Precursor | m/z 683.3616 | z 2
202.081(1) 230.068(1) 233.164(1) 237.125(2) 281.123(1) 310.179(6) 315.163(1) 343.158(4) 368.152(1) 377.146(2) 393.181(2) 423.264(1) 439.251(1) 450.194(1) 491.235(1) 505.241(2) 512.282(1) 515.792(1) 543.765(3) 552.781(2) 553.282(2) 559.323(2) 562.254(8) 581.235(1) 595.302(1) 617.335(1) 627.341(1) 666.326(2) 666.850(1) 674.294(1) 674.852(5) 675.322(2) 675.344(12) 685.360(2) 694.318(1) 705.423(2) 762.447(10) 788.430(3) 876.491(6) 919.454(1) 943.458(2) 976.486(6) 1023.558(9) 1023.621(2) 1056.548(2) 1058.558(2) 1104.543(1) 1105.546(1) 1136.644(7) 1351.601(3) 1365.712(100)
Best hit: NDIFNGPGKIYK
Probability correct: 99%
Also possible: n/a
PTMs: none
Share of listed intensity explained: 68%
Bond coverage: 7 of 11
Protein match: TonB-dependent receptor (CCNA_00210, A0A0H3C4Q2)
Species: Caulobacter vibrioides
Neutral mass: 1364.709 Da
Fragment ions:
310.179 y2
423.264 y3
705.423 y6
762.447 y7
876.491 y8
1023.558 y9
512.282 y9(2+)
1136.644 y10
343.158 b3
943.458 b9
1056.548 b10
617.335 y11-H2O(2+)
202.081 a2
315.163 a3
674.852 parent-NH3(2+)
1365.712 parent
559.323 internal-PGKIY

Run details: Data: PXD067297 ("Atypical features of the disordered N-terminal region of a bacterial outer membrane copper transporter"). Material from Caulobacter vibrioides NA1000 was analysed. Recorded for this sample: strain: NA1000; medium: PYE. enzyme=trypsin. Instrument used: timsTOF Pro.